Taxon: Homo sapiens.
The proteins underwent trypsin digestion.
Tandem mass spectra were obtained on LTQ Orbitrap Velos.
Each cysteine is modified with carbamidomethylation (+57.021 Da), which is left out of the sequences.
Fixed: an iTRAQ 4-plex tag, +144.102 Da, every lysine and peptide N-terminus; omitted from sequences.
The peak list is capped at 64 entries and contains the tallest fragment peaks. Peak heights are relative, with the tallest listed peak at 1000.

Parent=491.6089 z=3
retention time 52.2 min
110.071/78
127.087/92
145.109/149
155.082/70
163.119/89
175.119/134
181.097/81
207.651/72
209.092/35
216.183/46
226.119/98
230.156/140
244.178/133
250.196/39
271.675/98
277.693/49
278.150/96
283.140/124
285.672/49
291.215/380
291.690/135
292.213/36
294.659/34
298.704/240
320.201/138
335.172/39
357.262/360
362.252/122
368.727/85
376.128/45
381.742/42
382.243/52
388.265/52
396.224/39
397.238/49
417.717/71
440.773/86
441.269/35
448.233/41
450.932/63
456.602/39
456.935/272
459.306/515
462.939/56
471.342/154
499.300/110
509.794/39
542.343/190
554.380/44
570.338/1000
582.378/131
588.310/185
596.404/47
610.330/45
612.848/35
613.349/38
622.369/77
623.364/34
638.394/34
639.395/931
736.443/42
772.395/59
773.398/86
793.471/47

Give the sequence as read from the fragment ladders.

A neutral mass of 1471.805 Da follows from the precursor at m/z 491.6089 with charge 3+.

Here is the y series, read from the C-terminus and starting from water plus a proton (19.018):
y1 291.215: +272.197 = K(+144.10)
y2 362.252: +71.037 = A
y3 459.306: +97.054 = P
Spacing between the final y ion and MH+: 1013.51 = a stretch that the mass alone does not identify

b fragments, read from the N-terminus, starting with one proton (1.007):
b1 244.178: +243.171 = V with the terminal +144.10
b2 357.262: +113.084 = L/I
b4 582.378: +225.116 = a gap (could be P + Q, in either order)
b5 639.395: +57.017 = G
b6 736.443: +97.048 = P

Joining the ladders at b 736.443 and y 459.306: 278.07 = a gap (could be D + Y, or M + M(+15.99), in either order)

From these steps alone: VL{225.116}GP{278.07}PAK. L stands for leucine or isoleucine, which have the same mass.

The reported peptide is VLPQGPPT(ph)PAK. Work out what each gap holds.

225.116 Da is PQ, whose residues add up to 225.111.
278.07 Da is PT(ph), whose residues add up to 278.067.
Peptide mass: 1471.804 Da (calculated).

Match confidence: 0.99
Peaks accounted for: 127.09 (int(GP-CO)), 145.11 (whole tag), 155.08 (int(GP)), 216.18 (a(1)), 226.12 (int(PQ)), 230.16 (y(3)++), 244.18 (b(1)), 271.68 (y(4)-H3PO4++), 283.14 (int(PQG)), 291.22 (y(1)), 292.21 (y(1) isotope), 320.20 (y(5)-H3PO4++), 357.26 (b(2)), 362.25 (y(2)), 368.73 (y(6)-H3PO4++), 376.13 (int(PPT(ph))), 396.22 (int(LPQG)), 397.24 (y(7)-H3PO4++), 417.72 (y(6)++), 459.31 (y(3)), 509.79 (y(9)-H3PO4++), 542.34 (y(4)-H3PO4), 554.38 (a(4)), 582.38 (b(4)), 622.37 (b(5)-NH3), 623.36 (b(5)-NH3 isotope), 639.40 (b(5)), 736.44 (b(6)), 793.47 (y(7)-H3PO4)